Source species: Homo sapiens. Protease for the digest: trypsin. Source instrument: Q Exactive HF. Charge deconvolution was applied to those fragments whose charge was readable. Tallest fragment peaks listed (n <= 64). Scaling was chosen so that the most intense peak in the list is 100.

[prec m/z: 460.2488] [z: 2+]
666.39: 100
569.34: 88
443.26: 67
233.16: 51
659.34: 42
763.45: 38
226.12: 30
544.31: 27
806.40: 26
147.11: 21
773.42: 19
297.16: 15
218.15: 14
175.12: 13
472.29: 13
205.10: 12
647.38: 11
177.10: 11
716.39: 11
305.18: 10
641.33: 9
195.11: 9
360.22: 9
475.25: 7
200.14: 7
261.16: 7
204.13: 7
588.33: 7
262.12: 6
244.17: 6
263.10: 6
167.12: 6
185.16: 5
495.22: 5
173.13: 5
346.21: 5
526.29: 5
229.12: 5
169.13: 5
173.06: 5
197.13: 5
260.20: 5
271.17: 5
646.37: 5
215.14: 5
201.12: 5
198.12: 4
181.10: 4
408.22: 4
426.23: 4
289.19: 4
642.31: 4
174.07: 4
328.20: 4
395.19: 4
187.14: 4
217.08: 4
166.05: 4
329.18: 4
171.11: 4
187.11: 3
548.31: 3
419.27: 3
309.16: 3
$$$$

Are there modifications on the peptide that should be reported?
No, none.

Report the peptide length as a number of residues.
8 residues.

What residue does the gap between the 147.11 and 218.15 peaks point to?
The two peaks differ by 71.04; this matches alanine (A), residue mass 71.04.

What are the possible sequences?
LFDTPQAK
Reliability: almost certain
Runners-up: none

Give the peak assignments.
147.11 y1, 218.15 y2, 346.21 y3, 443.26 y4, 544.31 y5, 659.34 y6, 806.40 y7, 261.16 b2, 200.14 y2-H2O, 201.12 y2-NH3, 328.20 y3-H2O, 329.18 y3-NH3, 426.23 y4-NH3, 526.29 y5-H2O, 641.33 y6-H2O, 642.31 y6-NH3, 233.16 a2, 297.16 int. PQA

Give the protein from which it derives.
TLC domain-containing protein 3A (TLCD3A, Q8TBR7), residues 247 to 254.

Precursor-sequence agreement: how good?
The calculated value is m/z 460.2478, and the resulting error is +2.1 ppm.

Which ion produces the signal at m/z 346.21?
At m/z 346.21: y3, corresponding to the last 3 residues (QAK), charge 1+.